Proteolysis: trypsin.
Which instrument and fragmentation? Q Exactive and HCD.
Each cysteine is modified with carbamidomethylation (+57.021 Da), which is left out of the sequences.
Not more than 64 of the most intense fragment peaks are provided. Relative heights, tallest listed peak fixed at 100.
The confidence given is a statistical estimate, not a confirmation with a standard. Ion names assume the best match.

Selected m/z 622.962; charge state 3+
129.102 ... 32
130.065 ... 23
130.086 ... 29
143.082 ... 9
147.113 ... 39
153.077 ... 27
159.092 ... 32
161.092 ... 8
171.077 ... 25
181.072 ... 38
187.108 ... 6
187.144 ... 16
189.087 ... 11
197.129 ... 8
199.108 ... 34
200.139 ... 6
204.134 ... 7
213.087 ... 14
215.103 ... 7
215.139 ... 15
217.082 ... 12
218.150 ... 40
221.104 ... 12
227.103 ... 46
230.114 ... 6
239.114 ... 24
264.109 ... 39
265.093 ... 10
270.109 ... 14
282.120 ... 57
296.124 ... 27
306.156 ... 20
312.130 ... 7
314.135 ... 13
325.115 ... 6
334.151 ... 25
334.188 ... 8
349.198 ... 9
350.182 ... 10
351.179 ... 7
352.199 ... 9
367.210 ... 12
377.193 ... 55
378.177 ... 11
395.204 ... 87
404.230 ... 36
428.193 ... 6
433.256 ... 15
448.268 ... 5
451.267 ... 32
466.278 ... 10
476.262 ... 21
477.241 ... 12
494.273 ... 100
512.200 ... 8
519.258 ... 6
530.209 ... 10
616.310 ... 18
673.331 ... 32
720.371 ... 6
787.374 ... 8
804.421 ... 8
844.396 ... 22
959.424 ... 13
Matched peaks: 129.10 -> y1-H2O | 130.09 -> y1-NH3 | 147.11 -> y1 | 153.08 -> a1 | 159.09 -> W immonium | 161.09 -> int ST-CO | 171.08 -> int ST-H2O | 181.07 -> b1 | 187.14 -> int TI-CO | 189.09 -> int ST | 197.13 -> int VP | 199.11 -> int PE-CO | 200.14 -> y2-H2O | 213.09 -> int PD | 215.14 -> int TI | 217.08 -> int ES | 218.15 -> y2 | 227.10 -> int PE | 264.11 -> b2-H2O | 270.11 -> int GPD | 282.12 -> b2 | 296.12 -> int PES-H2O | 314.14 -> int PES | 367.21 -> a3 | 377.19 -> b3-H2O | 395.20 -> b3 | 404.23 -> y3 | 466.28 -> a4 | 476.26 -> b4-H2O | 494.27 -> b4 | 519.26 -> y4 | 530.21 -> int PESTD | 616.31 -> y5 | 673.33 -> y6 | 720.37 -> b6 | 787.37 -> y7 | 844.40 -> y8 | 959.42 -> y9
Candidates, best first: {"[+43.0058]-HTIVPESTDGNGPDWAK": "fairly high, 90%"}
PTMs: carbamylation on the N-terminus
Formula: C80H119N23O29
Monoisotopic mass: 1865.8544 Da
Explained intensity: 77%
Cleavages seen: 14 of 16
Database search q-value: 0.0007
Order not fixed by the main ion series: P5-E6, S7-T8